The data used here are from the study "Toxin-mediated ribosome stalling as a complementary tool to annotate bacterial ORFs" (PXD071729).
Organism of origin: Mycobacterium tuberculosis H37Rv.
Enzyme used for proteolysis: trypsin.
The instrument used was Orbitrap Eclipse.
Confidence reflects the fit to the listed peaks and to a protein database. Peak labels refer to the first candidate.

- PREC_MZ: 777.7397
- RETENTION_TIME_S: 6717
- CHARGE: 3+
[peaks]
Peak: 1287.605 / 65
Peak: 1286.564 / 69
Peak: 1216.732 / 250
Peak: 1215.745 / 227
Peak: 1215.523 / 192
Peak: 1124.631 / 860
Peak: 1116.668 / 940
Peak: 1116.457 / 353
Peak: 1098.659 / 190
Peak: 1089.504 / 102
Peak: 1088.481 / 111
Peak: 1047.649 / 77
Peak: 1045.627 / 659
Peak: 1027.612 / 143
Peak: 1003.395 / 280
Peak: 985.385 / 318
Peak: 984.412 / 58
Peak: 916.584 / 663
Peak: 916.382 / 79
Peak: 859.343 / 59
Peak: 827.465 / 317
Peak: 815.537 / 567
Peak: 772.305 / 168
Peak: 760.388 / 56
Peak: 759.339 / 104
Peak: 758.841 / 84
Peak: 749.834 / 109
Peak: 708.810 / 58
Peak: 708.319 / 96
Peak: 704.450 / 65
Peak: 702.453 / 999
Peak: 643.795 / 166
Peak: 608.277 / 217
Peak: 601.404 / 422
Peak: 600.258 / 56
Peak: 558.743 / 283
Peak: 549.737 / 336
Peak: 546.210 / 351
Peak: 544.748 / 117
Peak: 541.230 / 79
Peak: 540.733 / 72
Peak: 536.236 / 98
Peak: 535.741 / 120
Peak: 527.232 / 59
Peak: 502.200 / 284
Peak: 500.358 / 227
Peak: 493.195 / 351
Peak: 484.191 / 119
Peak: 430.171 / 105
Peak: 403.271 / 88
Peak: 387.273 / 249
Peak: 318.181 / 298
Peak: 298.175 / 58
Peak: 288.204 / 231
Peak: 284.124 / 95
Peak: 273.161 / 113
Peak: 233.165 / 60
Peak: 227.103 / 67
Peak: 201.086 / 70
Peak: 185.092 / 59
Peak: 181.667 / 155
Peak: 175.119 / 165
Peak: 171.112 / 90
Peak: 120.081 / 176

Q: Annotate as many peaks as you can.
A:
ion	m/z
y1+	175.119
y2+	288.204
y3+	387.273
y4+	500.358
y5+	601.404
y6+	702.453
y7+	815.537
y8+	916.584
y9+	1045.627
y10+	1116.668
y11+	1215.745
b5+	546.210
b7+	772.305
b8+	859.343
b8++	430.171
b10+	1003.395
b10++	502.200
b11++	558.743
b12++	608.277
b13++	643.795
b14++	708.319
b15++	758.841
y9-H2O+	1027.612
y10-H2O+	1098.659
b10-H2O+	985.385
b10-H2O++	493.195
b11-H2O++	549.737
b15-H2O++	749.834
internal VA	171.112
internal AE	201.086
internal PE	227.103
b15++ 13C	759.339

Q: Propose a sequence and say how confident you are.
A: GRGC(cam)DPESGSLVAETLTTLVLR
Conf.: secure

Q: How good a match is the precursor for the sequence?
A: Calculated m/z: 777.7373; error: +3.1 ppm.